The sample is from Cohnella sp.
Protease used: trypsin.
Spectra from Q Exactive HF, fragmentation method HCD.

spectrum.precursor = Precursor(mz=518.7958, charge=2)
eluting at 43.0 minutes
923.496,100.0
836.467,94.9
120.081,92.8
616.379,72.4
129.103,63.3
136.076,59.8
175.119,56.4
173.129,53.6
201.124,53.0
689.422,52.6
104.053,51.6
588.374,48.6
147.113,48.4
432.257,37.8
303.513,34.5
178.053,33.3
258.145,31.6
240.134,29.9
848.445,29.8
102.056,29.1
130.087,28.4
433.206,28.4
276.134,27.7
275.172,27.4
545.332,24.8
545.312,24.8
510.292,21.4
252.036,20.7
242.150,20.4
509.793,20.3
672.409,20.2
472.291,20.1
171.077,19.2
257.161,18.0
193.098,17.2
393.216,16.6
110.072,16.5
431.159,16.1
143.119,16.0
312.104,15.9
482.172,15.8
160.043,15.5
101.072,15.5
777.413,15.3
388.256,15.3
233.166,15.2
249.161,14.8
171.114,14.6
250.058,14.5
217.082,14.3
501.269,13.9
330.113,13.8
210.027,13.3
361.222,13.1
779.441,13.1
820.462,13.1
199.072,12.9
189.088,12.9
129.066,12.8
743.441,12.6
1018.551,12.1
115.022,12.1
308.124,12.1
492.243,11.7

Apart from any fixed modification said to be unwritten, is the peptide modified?
No modification to report.

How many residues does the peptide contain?
The peptide has 10 residues.

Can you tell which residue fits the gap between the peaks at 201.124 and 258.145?
With a residue mass of 57.021, glycine (G) matches the gap of 57.021.

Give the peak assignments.
175.119  y1
361.222  y3
432.257  y4
616.379  y6
779.441  y7
836.467  y8
923.496  y9
201.124  b2
258.145  b3
492.243  b5
257.161  y2-NH3
240.134  b3-H2O
173.129  a2
509.793  precursor-H2O++
308.124  internal SGY
136.076  Imm-Y
510.292  precursor-H2O++ M+1

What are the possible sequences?
ISGYALASVR (firm)